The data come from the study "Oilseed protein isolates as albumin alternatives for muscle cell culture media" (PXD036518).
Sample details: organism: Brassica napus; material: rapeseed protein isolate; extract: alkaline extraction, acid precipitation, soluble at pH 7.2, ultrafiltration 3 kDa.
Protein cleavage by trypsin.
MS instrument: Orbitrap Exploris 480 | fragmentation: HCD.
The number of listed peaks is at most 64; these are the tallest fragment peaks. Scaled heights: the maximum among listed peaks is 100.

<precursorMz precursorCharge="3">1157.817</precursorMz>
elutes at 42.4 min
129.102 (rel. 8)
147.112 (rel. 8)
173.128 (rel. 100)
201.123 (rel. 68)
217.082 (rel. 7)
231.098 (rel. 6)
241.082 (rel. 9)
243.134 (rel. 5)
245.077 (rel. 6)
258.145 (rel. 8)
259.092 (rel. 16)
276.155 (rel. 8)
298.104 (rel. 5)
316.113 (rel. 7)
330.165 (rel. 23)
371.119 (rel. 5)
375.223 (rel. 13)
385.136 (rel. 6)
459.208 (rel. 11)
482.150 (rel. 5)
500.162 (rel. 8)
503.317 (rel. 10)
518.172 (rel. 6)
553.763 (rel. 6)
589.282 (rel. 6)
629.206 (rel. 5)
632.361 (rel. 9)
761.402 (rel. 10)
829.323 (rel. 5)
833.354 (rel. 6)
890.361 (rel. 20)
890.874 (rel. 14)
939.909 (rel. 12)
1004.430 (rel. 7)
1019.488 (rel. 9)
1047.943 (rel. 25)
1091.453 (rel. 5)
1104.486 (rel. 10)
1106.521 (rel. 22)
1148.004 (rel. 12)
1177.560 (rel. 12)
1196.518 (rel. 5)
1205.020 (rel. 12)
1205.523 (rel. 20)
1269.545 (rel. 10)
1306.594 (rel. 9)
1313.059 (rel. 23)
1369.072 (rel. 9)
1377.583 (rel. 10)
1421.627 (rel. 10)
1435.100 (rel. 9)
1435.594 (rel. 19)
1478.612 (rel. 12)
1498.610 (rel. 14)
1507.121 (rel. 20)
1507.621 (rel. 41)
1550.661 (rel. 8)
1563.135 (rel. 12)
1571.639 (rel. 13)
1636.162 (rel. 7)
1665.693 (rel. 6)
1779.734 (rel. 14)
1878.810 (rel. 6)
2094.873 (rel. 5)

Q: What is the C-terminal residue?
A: Residue: lysine (K).

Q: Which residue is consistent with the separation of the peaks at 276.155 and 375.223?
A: Between the peaks lies a gap of 99.068, matching valine (V), for which the residue mass is 99.068.

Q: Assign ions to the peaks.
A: y1 +K = 147.112, y2 +E = 276.155, y3 +V = 375.223, y4 +K = 503.317, y5 +E = 632.361, y6 +E = 761.402, y8 +EE = 1019.488, y9 +S = 1106.521, y9^2 = 553.763, y10 +A = 1177.560, y10^2 = 589.282, y11 +E = 1306.594, y12 +D = 1421.627, y13 +E = 1550.661, y14 +D = 1665.693, y14^2 = 833.354, y15 +N = 1779.734, y16 +V = 1878.810, y16^2 = 939.909, y17^2 +E = 1004.430, y18 +S = 2094.873, y18^2 = 1047.943, y19^2 +L = 1104.486, y20^2 +S = 1148.004, y21^2 +N = 1205.020, y22^2 +E = 1269.545, y23^2 +S = 1313.059, y25^2 +DE = 1435.100, y26^2 +S = 1478.612, y27^2 +G = 1507.121, y28^2 +E = 1571.639, y29^2 +E = 1636.162, b2 +SL = 201.123, b3 +E = 330.165, b4 +E = 459.208, y1-H2O = 129.102, y2-H2O = 258.145, y21-NH3^2 = 1196.518, y24-NH3^2 = 1369.072, y27-NH3^2 = 1498.610, y28-NH3^2 = 1563.135, b8-H2O = 829.323, a2 = 173.128, internal ES = 217.082, internal EE-CO = 231.098, internal EE-H2O = 241.082, internal LE = 243.134, internal DE = 245.077, internal EE = 259.092, internal EEG-H2O = 298.104, internal EEG = 316.113, y21^2 isotope = 1205.523, y25^2 isotope = 1435.594, y27^2 isotope = 1507.621

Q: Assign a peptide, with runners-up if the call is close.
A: SLEEGSDESENSLSEVNDEDEASEEEEKVEK
Certainty: 0.99

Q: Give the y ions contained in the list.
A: y1, y2, y3, y4, y5, y6, y8, y9, y10, y11, y12, y13, y14, y15, y16, y17, y18, y19, y20, y21, y22, y23, y25, y26, y27, y28 and y29.

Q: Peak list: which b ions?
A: b2, b3 and b4.

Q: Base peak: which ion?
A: m/z 173.128 is due to a2, that is, the first 2 residues (SL), charge 1+, minus CO.

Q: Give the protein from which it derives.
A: Uncharacterized protein (HID58_082008, A0ABQ7Y9F6, Brassica napus), residues 776 to 806 (shared; other genes: 2).